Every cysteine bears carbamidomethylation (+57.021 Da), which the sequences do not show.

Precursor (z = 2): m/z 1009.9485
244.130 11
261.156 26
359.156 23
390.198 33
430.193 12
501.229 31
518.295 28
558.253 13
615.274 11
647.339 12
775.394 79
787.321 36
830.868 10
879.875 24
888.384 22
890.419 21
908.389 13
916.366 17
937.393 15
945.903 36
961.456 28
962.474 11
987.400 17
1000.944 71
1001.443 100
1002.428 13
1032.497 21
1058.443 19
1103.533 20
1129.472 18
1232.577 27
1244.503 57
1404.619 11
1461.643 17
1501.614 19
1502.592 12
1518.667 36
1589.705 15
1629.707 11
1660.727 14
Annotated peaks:
y3: 261.156
y4: 390.198
y5: 518.295
y6: 647.339
y8: 775.394
y9: 890.419
y10: 961.456
y11: 1032.497
y12: 1103.533
y13: 1232.577
y15: 1404.619
y16: 1461.643
y17: 1518.667
y18: 1589.705
y19: 1660.727
y19++: 830.868
y20++: 888.384
y21++: 945.903
b2: 244.130
b3: 359.156
b4: 430.193
b5: 501.229
b6: 558.253
b7: 615.274
b9: 787.321
b10: 916.366
b11: 987.400
b12: 1058.443
b13: 1129.472
b14: 1244.503
b17: 1501.614
b18: 1629.707
b19++: 879.875
b20++: 908.389
y21-NH3++: 937.393
prec-H2O++: 1000.944
prec-NH3++: 1001.443
Peptide: KDDAAGGGDEAAADGAEKEGGK
P(correct): 99%
Modifications: none
Molecular formula: C79H127N25O37
Calculated monoisotopic mass: 2017.8825 Da
Error: -0.0 ppm
Share of listed intensity explained: 96%
Bonds covered: 18 of 21
From protein: NAD(P)-binding domain-containing protein (Esi_0120_0054, D7FIH3)
Order taken from the database: G8-D9, G15-A16, G21-K22

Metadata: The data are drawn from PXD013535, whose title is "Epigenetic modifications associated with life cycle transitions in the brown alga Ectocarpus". Origin (species): Ectocarpus siliculosus. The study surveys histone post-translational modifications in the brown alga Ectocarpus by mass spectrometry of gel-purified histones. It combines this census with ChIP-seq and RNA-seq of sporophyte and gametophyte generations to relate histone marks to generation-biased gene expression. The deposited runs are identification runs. Recorded for this sample: strain: Ec32; material: histones from isolated nuclei; extract: acid-extracted histones, SDS-PAGE gel band, protease digest. Protease used: trypsin. Precursors were fragmented using HCD; instrument: Q Exactive HF-X.